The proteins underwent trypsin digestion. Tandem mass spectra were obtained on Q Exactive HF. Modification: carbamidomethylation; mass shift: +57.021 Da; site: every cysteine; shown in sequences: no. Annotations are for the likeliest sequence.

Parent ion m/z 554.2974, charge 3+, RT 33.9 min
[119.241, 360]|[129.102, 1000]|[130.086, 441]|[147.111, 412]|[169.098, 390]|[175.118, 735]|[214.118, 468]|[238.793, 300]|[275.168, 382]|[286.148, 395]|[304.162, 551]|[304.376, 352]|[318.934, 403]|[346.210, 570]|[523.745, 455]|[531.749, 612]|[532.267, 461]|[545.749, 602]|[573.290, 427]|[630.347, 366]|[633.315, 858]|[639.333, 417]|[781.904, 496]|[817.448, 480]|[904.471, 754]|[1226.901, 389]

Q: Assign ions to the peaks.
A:
147.111  y1 +K
275.168  y2 +Q
346.210  y3 +A
532.267  y5 +AD
633.315  y6 +T
817.448  y8 +AL
904.471  y9 +S
639.333  y12++ +HHV
214.118  b2 +VN
129.102  y1-H2O
130.086  y1-NH3

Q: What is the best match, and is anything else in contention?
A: VNGIHHVSALTADAQK (confident, 99%)